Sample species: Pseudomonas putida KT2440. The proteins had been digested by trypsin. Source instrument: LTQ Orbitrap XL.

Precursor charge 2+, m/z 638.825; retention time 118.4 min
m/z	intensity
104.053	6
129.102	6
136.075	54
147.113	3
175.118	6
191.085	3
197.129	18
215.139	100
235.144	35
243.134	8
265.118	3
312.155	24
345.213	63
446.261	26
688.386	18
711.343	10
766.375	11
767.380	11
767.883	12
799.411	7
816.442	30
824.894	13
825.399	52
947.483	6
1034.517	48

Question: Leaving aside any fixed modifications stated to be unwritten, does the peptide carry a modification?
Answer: No, nothing to report.

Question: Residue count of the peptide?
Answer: 11 residues in total.

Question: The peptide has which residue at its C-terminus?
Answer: Lysine [K].

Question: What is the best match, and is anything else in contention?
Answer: EISMQELTPTK
ID confidence: very high

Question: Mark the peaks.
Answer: 215.139 = a2, 345.213 = y3, 1034.517 = y9, 816.442 = y7, 446.261 = y4, 312.155 = b3-H2O, 688.386 = y6, 243.134 = b2, 799.411 = y7-NH3, 104.053 = imm. M, 129.102 = y1-H2O, 947.483 = y8, 147.113 = y1